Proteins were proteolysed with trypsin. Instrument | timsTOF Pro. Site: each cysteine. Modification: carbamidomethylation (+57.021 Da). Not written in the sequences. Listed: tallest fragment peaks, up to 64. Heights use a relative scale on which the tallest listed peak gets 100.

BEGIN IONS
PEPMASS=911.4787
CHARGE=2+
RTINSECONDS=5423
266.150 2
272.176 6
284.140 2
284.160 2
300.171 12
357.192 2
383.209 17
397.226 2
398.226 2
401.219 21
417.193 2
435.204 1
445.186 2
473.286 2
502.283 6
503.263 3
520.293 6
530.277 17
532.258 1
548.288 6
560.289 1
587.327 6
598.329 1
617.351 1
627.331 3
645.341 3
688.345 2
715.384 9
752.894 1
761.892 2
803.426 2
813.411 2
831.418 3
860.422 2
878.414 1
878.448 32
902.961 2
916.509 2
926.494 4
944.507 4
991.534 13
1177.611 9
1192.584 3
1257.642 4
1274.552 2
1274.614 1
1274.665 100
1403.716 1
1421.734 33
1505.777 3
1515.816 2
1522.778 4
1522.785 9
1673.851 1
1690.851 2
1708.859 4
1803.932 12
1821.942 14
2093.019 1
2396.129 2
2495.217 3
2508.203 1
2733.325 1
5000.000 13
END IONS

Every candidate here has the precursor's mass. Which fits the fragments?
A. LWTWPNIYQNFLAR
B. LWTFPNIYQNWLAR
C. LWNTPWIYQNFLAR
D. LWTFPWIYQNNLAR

(D)

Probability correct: 0.99
Assignments:
  473.286 y4
  587.327 y5
  715.384 y6
  878.448 y7
  991.534 y8
  1177.611 y9
  1274.665 y10
  1421.734 y11
  1522.778 y12
  761.892 y12++
  1708.859 y13
  300.171 b2
  401.219 b3
  548.288 b4
  645.341 b5
  831.418 b6
  944.507 b7
  1257.642 y10-NH3
  752.894 y12-H2O++
  1690.851 y13-H2O
  383.209 b3-H2O
  530.277 b4-H2O
  627.331 b5-H2O
  813.411 b6-H2O
  926.494 b7-H2O
  272.176 a2
  520.293 a4
  803.426 a6
  916.509 a7
  902.961 precursor-NH3++
  1821.942 precursor
  284.140 internal PW
  397.226 internal PWI
  417.193 internal WTF-H2O
  435.204 internal WTF
  532.258 internal WTFP
  560.289 internal PWIY
  688.345 internal PWIYQ